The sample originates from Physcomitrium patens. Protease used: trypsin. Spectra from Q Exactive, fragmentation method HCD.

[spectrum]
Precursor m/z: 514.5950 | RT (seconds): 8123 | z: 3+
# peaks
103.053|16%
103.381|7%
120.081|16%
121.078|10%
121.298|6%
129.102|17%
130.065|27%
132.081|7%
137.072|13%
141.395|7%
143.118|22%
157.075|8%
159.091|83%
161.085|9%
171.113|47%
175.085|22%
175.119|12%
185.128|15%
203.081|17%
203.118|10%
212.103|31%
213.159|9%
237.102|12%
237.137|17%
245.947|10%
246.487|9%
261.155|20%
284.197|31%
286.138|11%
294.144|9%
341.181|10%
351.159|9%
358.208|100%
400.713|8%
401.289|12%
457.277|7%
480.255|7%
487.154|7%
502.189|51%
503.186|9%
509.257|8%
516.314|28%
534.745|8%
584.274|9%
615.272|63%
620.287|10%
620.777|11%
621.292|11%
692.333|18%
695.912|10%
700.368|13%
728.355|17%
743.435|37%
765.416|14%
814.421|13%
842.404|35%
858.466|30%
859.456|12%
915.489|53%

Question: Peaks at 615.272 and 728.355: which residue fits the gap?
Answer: Peak-to-peak difference 113.083; matches leucine or isoleucine (L/I), residue mass 113.084.

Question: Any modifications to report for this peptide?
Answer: No reportable modification.

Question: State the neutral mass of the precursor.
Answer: 1540.763 Da, obtained as 3 × (m/z − 1.00728).

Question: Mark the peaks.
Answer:
261.155,y2 +NK
358.208,y3 +P
457.277,y4 +V
700.368,y6 +WG
814.421,y7 +N
502.189,b4
615.272,b5 +I
728.355,b6 +L
842.404,b7 +N
129.102,y1-H2O
341.181,y3-NH3
534.745,b9-NH3²⁺
584.274,b10-NH3²⁺
159.091,immonium W

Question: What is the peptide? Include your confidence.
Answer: DRDDILNWGVPNK (prob. 0.99)

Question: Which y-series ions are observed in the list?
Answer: y2, y3, y4, y6 and y7.

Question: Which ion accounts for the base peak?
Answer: m/z 358.208: y3, the last 3 residues (PNK), charge 1+.